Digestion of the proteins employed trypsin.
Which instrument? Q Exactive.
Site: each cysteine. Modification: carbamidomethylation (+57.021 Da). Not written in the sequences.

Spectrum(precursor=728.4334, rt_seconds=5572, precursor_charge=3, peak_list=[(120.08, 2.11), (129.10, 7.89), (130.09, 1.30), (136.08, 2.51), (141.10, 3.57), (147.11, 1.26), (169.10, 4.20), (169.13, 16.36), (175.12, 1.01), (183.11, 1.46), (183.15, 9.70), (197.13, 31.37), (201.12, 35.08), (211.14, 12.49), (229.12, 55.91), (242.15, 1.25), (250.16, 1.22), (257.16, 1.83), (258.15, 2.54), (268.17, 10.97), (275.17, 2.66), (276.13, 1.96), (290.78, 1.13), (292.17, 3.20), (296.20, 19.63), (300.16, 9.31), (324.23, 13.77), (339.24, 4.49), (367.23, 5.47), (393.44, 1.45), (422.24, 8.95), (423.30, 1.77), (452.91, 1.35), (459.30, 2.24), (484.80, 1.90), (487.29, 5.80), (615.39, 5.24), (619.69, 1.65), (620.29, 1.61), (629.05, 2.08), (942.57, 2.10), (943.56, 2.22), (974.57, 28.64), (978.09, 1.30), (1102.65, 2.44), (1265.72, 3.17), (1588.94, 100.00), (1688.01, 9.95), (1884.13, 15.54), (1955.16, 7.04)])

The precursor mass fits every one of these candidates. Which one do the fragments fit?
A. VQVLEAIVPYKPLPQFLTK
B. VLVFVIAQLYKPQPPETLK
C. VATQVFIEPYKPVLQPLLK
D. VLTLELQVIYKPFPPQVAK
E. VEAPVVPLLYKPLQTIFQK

Option E: VEAPVVPLLYKPLQTIFQK.

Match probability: 99%
Matched peaks: y13 1588.94 | b2 229.12 | a2 201.12 | PV internal 197.13 | y8 974.57 | PVV internal 296.20 | PV-28 internal 169.13 | y16 1884.13 | PLL internal 324.23 | PL internal 211.14 | y4^2 268.17 | y14 1688.01 | PL-28 internal 183.15 | b3 300.16 | y3 422.24 | y1-18 129.10 | y17 1955.16 | PLLY internal 487.29 | APVV internal 367.23 | PLLYK internal 615.39 | KPL internal 339.24 | AP internal 169.10 | AP-28 internal 141.10 | y10 1265.72 | y2 275.17 | y2-17 258.15 | imm(Y) 136.08 | y9 1102.65 | imm(F) 120.08 | y16^2 942.57 | FQ internal 276.13 | y2-18 257.16 | y17^2 978.09 | y1-17 130.09 | y1 147.11 | LQ internal 242.15